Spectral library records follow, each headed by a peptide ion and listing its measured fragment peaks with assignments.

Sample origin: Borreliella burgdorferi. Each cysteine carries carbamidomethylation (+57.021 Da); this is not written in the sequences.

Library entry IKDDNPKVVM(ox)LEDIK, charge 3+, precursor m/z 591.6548
129.102(100) (y1-H2O)
130.086(15) (y1-NH3)
136.076(3)
147.113(30) (y1)
178.211(5)
187.144(5)
225.161(2) (b2-NH3)
226.155(17)
237.171(7)
242.186(8) (b2)
260.197(35) (y2)
269.186(6)
306.166(16)
331.198(11)
345.105(3) (internal-DDN)
358.162(5) (internal-LED)
358.209(10)
359.158(3) (internal-KDD)
367.271(20)
375.225(6) (y3)
409.293(74)
419.250(12)
456.173(7)
473.201(2) (internal-KDDN)
504.269(3) (y4)
505.196(4) (internal-M(ox)LED)
528.280(5)
553.226(3)
554.293(5)
573.362(3)
586.285(5) (b5)
594.339(7) (y10++)
617.352(6) (y5)
635.338(3)
651.365(3) (y11++)
668.843(4)
669.323(9)
698.351(3)
700.387(7) (y6-CH4SO)
700.841(7)
708.873(4) (y12++)
734.390(11) (y13-CH4SO++)
757.385(3) (b13++)
764.388(8) (y6)
766.388(15) (y13++)
768.389(5)
796.355(2)
797.421(3)
798.436(9) (y14-CH4SO++)
799.454(11) (y7-CH4SO)
830.435(13) (y14++)
863.455(8) (y7)
864.471(4) (y7 isotope)
898.524(11) (y8-CH4SO)
915.427(3)
928.481(7)
962.522(13) (y8)
966.460(4)
967.463(4)
1123.672(6) (y10-CH4SO)
1187.669(5) (y10)
1208.578(5)
1272.577(7)
1336.668(4)
Confidence in the match: 0.99

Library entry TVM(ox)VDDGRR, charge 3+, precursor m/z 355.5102
84.045(3)
84.081(3)
86.097(3)
91.058(3)
99.092(3)
101.071(3)
110.072(1)
112.087(12) (imm. R-NH3)
114.103(10)
115.087(1)
128.107(2)
129.103(5)
131.129(2)
155.118(6)
157.109(5) (y1-H2O)
157.134(2)
158.093(3) (y1-NH3)
166.087(1)
173.129(20) (a2)
175.119(24) (y1)
181.098(100)
183.113(3) (b2-H2O)
194.625(10) (y3++)
198.124(2)
199.108(7)
201.124(2) (b2)
219.117(2)
222.124(1)
225.135(2)
226.119(2)
227.103(2)
241.130(2)
242.162(4)
252.138(7) (y4++)
252.171(5)
254.162(1)
258.156(1)
268.141(2)
269.125(1)
272.125(1)
285.010(10)
286.152(16)
294.193(2)
295.177(1)
296.161(2)
309.652(1) (y5++)
311.220(3)
320.172(1)
325.199(3)
327.215(2)
337.199(8)
338.183(3)
359.186(4) (y6++)
371.216(2) (y3-NH3)
387.193(3)
392.192(2)
400.705(15) (y7-CH4SO++)
432.704(3) (y7++)
450.239(3)
486.243(1) (y4-NH3)
600.286(2) (y5-H2O)
601.270(4) (y5-NH3)
644.300(1)
700.339(1) (y6-NH3)
Confidence in the match: 0.99

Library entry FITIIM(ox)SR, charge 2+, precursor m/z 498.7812
84.045(5)
84.081(18)
86.097(74) (imm. L/I)
87.055(3)
101.071(3)
102.055(4)
110.071(8)
115.087(7)
120.081(91) (imm. F)
129.102(34)
130.086(5)
136.076(9)
143.118(3)
147.113(9)
157.134(3)
173.129(3)
175.119(8) (y1)
178.212(3)
187.144(14) (internal-IT-CO)
197.129(3) (internal-IT-H2O)
200.140(3)
213.087(4)
215.139(8) (internal-IT)
219.150(5)
233.165(84) (a2)
251.103(7)
261.160(21) (b2)
262.151(4) (y2)
287.099(8)
344.198(7) (b3-H2O)
345.190(3) (y3-CH4SO)
355.209(3)
362.209(6) (b3)
393.176(4)
403.231(4)
409.187(5) (y3)
416.242(3) (y7-H2O++)
449.718(10)
458.273(16) (y4-CH4SO)
463.304(7)
481.314(5)
489.777(3) (precursor-H2O++)
502.277(2)
522.272(32) (y4)
571.358(14) (y5-CH4SO)
587.389(3)
600.302(3)
617.326(3)
628.379(3)
635.356(22) (y5)
649.313(3)
672.405(100) (y6-CH4SO)
682.391(3)
686.349(5)
718.390(4) (y6-H2O)
728.358(3)
732.384(3)
736.404(97) (y6)
746.386(4)
750.380(3)
784.349(18)
785.489(4) (y7-CH4SO)
801.375(10)
849.484(4) (y7)
Confidence in the match: 0.99

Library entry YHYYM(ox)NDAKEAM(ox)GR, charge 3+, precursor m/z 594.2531
110.071(23) (imm. H)
129.102(42)
136.076(30) (imm. Y)
166.061(24)
171.076(9)
175.120(5) (y1)
228.113(16)
230.080(4) (internal-ND)
232.141(8) (y2)
242.114(11)
273.135(36) (a2)
284.104(36)
299.140(16) (internal-YY-CO)
301.130(100) (b2)
313.667(4)
327.135(6) (internal-YY)
354.180(6) (y6++)
357.699(6) (y7-CH4SO++)
379.178(4) (y3)
386.216(13) (y4-CH4SO)
389.700(11) (y7++)
446.182(5) (b3-H2O)
450.216(9) (y4)
464.195(20) (b3)
474.232(5)
479.226(6)
513.257(8)
513.578(6)
513.756(9)
513.915(9)
515.260(34) (y5-CH4SO)
518.567(20)
539.901(25) (y13+++)
545.753(13) (y10-CH4SO++)
572.921(13) (precursor-CH4SO+++)
577.749(7) (y10++)
579.258(42) (y5)
627.284(19) (y11-CH4SO++)
643.355(13) (y6-CH4SO)
659.286(15) (y11++)
676.817(12)
677.320(13)
700.305(5)
707.353(17) (y6)
708.818(38) (y12-CH4SO++)
713.341(10)
714.393(16) (y7-CH4SO)
731.813(5) (y12-H2O++)
740.817(29) (y12++)
770.370(6)
774.292(5) (b5)
776.307(5)
778.389(7) (y7)
829.421(6) (y8-CH4SO)
840.305(5)
912.349(4)
943.455(6) (y9-CH4SO)
1003.371(8) (b7)
1007.464(9) (y9)
1025.508(5)
1026.501(9)
1045.956(5)
1090.502(6) (y10-CH4SO)
1091.493(6) (y10-CH4SO isotope)
Confidence in the match: 0.99

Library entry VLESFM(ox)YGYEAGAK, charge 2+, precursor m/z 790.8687
110.071(8)
120.081(16) (imm. F)
129.102(40) (y1-H2O)
130.086(10) (y1-NH3)
136.076(19) (imm. Y)
147.113(18) (y1)
173.129(13)
175.087(6)
183.149(21)
185.165(65) (a2)
199.181(38)
201.124(8) (y2-NH3)
211.144(23)
213.160(38) (b2)
215.139(7)
217.082(7)
227.176(13)
234.145(25)
243.134(9)
275.172(11) (y3)
298.177(6)
315.204(14)
325.188(35)
342.203(14) (b3)
346.209(19) (y4)
414.245(6)
434.262(7)
475.252(14) (y5)
521.294(10)
528.286(7)
608.326(24)
638.314(10) (y6)
690.376(10)
695.337(34) (y7)
721.411(10)
758.424(9)
808.442(24)
828.458(9)
829.460(11)
858.399(38) (y8)
874.395(15)
923.468(33)
941.437(16) (y9-CH4SO)
957.506(6)
958.504(6)
1005.435(33) (y9)
1053.569(11)
1054.562(56)
1055.562(100)
1088.511(13) (y10-CH4SO)
1107.530(13)
1125.544(9)
1152.505(19) (y10)
1168.605(13)
1169.604(28)
1175.536(23) (y11-CH4SO)
1239.542(37) (y11)
1282.691(6)
1304.577(21) (y12-CH4SO)
1336.599(6)
1337.587(11)
1354.609(28)
1368.575(23) (y12)
1379.741(9)
Confidence in the match: 0.99